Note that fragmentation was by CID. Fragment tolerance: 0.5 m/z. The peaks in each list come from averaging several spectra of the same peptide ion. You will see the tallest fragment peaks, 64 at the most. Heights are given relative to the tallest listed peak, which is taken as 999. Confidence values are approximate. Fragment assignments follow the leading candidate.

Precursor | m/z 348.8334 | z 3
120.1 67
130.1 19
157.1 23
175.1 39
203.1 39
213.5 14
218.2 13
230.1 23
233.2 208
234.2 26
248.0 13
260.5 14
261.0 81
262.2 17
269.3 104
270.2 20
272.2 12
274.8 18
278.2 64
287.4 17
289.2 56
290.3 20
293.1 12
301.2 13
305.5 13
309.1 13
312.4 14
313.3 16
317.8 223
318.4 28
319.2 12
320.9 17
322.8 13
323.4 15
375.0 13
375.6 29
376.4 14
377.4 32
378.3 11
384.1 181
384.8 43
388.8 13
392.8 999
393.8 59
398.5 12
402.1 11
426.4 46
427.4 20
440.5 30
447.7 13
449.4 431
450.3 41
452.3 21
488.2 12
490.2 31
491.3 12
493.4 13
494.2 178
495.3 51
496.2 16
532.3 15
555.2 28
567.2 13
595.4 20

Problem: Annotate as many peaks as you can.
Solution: 175.1 -> y1+ +R, 289.2 -> y2+ +N, 555.2 -> y4+ +EH, 278.2 -> y4++, 392.8 -> y6++ +ND, 449.4 -> y7++ +L, 261.0 -> b2+ +FL, 490.2 -> b4+ +ND, 157.1 -> y1-H2O+, 269.3 -> y4-H2O++, 233.2 -> a2+, 384.1 -> y6-NH3++ or y6-H2O++, 491.3 -> b4+ isotope

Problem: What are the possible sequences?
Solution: FLNDEHNR - 99%